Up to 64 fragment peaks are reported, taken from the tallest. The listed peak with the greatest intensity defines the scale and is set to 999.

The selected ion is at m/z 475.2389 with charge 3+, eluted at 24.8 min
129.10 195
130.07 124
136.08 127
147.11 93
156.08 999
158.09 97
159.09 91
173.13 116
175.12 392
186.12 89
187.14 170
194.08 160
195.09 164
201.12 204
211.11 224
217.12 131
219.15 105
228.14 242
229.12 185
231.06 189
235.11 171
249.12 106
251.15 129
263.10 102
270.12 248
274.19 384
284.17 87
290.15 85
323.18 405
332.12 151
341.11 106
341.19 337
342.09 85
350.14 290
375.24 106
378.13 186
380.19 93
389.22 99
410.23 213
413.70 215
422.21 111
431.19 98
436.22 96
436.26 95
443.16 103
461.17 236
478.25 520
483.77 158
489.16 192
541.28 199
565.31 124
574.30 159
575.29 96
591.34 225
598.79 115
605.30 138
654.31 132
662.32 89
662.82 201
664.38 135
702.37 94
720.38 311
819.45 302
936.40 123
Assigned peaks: 156.08 is y1, 211.11 is b2-NH3, 228.14 is b2, 284.17 is y2, 323.18 is y3-H2O, 341.19 is y3, 378.13 is internal DDF, 380.19 is internal EIH, 410.23 is y7++, 478.25 is y4, 483.77 is y8++, 541.28 is y9++, 591.34 is y5, 598.79 is y10++, 654.31 is y11-NH3++, 662.82 is y11++, 702.37 is y6-H2O, 720.38 is y6, 819.45 is y7
Proposed peptide: VQDDFVEIHGKH
Estimated confidence: very high, 99%
PTMs: none | Molecular formula: C63H94N18O20 | Precursor mass error: +4.0 ppm | Matched intensity: 43% | Backbone bonds with an ion: 11 of 11 | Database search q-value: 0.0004 | Species: Homo sapiens | Neutral mass: 1422.695 Da | Peptide ends: one end was not made by the enzyme | Order not shown by the fragments: none

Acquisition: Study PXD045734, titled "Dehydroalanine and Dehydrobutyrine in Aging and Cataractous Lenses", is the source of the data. The sample originates from Homo sapiens. The sample: material: lens fiber cells; extract: urea-insoluble fraction. Peptides were produced with trypsin as the protease. Data were collected with HCD fragmentation on Q Exactive.